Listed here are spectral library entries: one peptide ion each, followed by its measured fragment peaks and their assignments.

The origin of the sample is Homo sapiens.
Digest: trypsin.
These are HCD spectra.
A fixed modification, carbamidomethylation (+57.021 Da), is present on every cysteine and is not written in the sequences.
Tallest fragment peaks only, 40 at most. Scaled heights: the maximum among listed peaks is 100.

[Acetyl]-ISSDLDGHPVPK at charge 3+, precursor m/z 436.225
110.071	23	imm. H
120.081	9	?
128.107	100	a_1
129.102	11	y_1-18
147.076	7	internal SS-28
147.113	14	y_1
157.060	5	internal SS-18
169.133	5	?
175.071	7	internal SS
195.087	5	internal GH
199.180	4	?
201.123	6	?
203.065	4	internal SD
215.139	15	a_2
225.123	5	b_2-18
226.154	8	y_2-18
243.133	9	b_2
244.166	61	y_2
272.089	7	internal SSD-18
290.099	9	internal SSD
417.246	5	?
426.770	6	?
431.740	6	y_8(2+)
440.287	19	y_4
445.189	8	b_4
489.257	5	y_9(2+)
506.230	7	?
516.313	5	?
532.772	15	y_10(2+)
619.327	4	?
625.263	5	?
634.369	7	y_6
644.361	7	?
684.302	5	?
734.357	5	?
749.391	18	y_7
821.388	5	?
862.473	8	y_8
908.414	7	?
977.506	9	y_9
Assignment confidence: confident

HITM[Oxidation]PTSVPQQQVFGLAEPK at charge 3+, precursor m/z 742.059
115.087	7	?
198.125	7	internal PQ-28
226.120	46	internal PQ
226.157	8	y_2-18
243.148	8	?
244.168	63	y_2
251.153	9	b_2
349.174	19	b_6(2+)
354.180	29	internal PQQ
355.203	15	y_3-18
371.206	8	?
373.211	8	y_3
374.679	28	?
383.684	16	b_7-18(2+)
444.249	13	y_4
465.212	9	?
482.240	28	internal PQQQ
499.238	22	b_4
581.313	12	internal PQQQV
614.356	32	y_6
662.854	22	y_12-17(2+)
671.369	74	y_12(2+)
682.841	11	b_12(2+)
697.336	8	b_6
732.373	9	b_13(2+)
761.426	53	y_7
766.362	22	b_7-18
784.374	13	b_7
801.434	17	?
819.443	21	b_8-64
855.449	13	a_8
860.496	32	y_8
865.430	44	b_8-18
883.441	100	b_8
988.553	22	y_9
1098.577	10	?
1099.582	13	y_10-17
1108.553	8	b_10
1116.611	29	y_10
1341.726	31	y_12
Assignment confidence: confident